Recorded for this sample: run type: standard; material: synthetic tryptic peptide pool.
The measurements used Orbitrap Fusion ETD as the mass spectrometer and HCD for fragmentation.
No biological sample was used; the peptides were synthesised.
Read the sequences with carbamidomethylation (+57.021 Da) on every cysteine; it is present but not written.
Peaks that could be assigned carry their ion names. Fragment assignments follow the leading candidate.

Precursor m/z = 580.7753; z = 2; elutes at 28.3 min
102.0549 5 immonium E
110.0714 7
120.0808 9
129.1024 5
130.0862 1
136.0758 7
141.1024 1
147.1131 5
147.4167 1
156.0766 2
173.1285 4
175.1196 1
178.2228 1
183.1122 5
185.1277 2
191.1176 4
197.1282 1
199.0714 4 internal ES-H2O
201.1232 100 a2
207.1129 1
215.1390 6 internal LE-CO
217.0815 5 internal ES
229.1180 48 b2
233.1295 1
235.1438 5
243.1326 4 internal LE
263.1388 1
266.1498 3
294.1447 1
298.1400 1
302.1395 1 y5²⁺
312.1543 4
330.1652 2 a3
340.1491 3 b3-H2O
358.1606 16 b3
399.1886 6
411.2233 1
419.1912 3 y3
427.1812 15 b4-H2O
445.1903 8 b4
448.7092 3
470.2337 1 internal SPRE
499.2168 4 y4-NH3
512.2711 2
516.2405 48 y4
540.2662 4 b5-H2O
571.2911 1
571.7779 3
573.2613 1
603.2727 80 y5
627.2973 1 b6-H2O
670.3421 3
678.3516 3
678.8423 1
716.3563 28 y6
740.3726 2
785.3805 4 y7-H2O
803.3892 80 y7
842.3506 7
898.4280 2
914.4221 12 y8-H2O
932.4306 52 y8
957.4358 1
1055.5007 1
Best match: DLESLSPRED
How sure: firm
Runners-up: none
Elemental formula: C47H77N13O21
Monoisotopic mass: 1159.5357 Da
Explained intensity: 82%
Cleavages seen: 6 of 9
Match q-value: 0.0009
Observed mass: 1159.536 Da
Peptide ends: one end was not made by the enzyme